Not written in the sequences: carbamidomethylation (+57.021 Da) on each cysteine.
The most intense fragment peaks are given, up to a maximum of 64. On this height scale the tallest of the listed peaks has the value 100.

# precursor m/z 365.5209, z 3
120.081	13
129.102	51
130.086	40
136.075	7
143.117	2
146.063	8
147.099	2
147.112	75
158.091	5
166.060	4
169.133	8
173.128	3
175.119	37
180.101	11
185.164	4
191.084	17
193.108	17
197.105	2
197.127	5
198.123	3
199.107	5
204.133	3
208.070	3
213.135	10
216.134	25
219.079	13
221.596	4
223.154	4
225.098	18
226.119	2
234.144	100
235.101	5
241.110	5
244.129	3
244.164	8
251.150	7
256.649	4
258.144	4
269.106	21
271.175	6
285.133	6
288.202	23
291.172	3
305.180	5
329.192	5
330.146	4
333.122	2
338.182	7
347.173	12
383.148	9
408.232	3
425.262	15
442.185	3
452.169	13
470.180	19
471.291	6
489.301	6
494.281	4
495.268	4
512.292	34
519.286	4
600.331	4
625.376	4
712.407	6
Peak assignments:
175.119 y1
288.202 y2
425.262 y3
213.135 y3^2
512.292 y4
256.649 y4^2
625.376 y5
712.407 y6
269.106 b2
383.148 b3
470.180 b4
158.091 y1-NH3
271.175 y2-NH3
408.232 y3-NH3
494.281 y4-H2O
495.268 y4-NH3
452.169 b4-H2O
241.110 a2
442.185 a4
333.122 internal MNS
338.182 internal LSH
Best hit: HMNSLSHLR (prob. 0.99)
Modified residues: none
Chemical formula: C45H75N17O13S
Precursor mass error: -3.9 ppm
Explained intensity: 31%
Backbone bonds with an ion: 7 of 8
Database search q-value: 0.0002
Measured neutral mass: 1093.541 Da
Order not shown by the fragments: H1-M2

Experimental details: The sample derives from Mus musculus. Sample conditions: material: male germ cells; fraction: fraction 4. Proteolytic enzyme: trypsin. Measured on Q Exactive HF (HCD).